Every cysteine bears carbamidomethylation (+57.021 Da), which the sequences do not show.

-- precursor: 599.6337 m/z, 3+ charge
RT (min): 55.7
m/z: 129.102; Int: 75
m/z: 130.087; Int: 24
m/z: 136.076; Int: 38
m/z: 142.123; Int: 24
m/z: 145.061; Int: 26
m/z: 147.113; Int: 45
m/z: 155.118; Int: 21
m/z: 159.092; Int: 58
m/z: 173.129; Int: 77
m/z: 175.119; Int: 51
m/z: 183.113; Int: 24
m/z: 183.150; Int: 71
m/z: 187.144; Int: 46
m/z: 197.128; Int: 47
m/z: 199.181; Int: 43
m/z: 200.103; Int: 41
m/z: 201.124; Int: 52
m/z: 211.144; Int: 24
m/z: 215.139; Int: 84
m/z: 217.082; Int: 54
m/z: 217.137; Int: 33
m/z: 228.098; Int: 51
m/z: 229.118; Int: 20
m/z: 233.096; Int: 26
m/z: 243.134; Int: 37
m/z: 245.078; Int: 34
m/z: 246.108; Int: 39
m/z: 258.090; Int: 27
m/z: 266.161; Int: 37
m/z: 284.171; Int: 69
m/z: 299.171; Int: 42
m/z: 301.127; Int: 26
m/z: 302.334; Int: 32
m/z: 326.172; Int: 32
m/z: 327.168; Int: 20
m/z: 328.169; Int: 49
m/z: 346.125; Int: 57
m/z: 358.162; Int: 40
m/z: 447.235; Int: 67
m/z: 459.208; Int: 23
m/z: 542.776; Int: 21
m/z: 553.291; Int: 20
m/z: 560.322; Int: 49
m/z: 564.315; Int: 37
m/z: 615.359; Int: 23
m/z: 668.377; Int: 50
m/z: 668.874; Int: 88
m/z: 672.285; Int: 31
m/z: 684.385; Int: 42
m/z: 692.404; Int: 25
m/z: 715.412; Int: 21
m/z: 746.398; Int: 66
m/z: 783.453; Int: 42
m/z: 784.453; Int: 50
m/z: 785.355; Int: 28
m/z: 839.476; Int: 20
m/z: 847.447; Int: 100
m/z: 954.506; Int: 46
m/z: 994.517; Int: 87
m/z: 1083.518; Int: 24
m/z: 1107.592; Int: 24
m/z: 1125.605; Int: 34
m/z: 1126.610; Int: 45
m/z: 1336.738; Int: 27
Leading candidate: SGTVTDELFTWLYHK (confidence 0.99)
Mods: none | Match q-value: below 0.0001 | Order not fixed by the main ion series: S1-G2, V4-E7
Ion assignments: 847.45 is y6, 994.52 is y7, 129.10 is y1-H2O, 284.17 is y2, 447.24 is y3, 746.40 is y5, 159.09 is Imm-W, 346.13 is internal-TDE, 228.10 is b3-H2O, 560.32 is y4, 147.11 is y1, 358.16 is internal-DEL, 246.11 is b3, 136.08 is Imm-Y, 266.16 is y2-H2O, 672.29 is b7-H2O, 145.06 is b2, 130.09 is y1-NH3, 1107.59 is y8, 459.21 is internal-TDEL, 327.17 is b4-H2O

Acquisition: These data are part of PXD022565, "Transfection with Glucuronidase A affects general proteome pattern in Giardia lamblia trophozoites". The sample under study is from Giardia duodenalis assemblage B. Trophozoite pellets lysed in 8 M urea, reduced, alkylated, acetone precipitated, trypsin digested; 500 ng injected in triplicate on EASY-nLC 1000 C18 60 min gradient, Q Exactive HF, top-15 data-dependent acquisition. Sample details: strain: WBC6; material: trophozoites; genotype: wild type (untransfected); medium: modified TYI-S-33. The peptides come from proteins digested with trypsin. Acquisition: HCD on Q Exactive HF.